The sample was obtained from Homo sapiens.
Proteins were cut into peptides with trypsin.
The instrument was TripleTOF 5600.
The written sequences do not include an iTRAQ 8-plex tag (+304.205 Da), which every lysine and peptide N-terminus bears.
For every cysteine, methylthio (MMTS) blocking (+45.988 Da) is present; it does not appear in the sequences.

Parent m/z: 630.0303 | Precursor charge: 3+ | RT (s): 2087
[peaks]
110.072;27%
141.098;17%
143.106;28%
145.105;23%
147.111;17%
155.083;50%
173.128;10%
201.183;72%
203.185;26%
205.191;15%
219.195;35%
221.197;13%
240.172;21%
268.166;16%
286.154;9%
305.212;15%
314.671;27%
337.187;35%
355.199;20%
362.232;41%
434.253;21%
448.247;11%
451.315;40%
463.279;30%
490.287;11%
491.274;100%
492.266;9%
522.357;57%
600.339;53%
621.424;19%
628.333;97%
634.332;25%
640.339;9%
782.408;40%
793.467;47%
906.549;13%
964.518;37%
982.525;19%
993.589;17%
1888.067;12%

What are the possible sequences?
GEHPGLSIGDVAK [very strong, 99%]

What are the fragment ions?
451.315 y(1); 522.357 y(2); 621.424 y(3); 793.467 y(5); 906.549 y(6); 993.589 y(7); 362.232 b(1); 491.274 b(2); 628.333 b(3); 314.671 b(3)++; 782.408 b(5); 448.247 b(6)++; 982.525 b(7); 634.332 b(10)++; 964.518 b(7)-H2O; 463.279 a(2); 600.339 a(3); 1888.067 precursor; 268.166 int PGL; 355.199 int PGLS; 110.072 immonium H; 305.212 whole tag

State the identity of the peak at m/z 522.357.
m/z 522.357 represents y(2), namely the last 2 residues (AK), charge 1+.

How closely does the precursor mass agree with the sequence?
The error is +0.8 ppm, given a calculated m/z of 630.0298.

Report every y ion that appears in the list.
y1, y2, y3, y5, y6 and y7.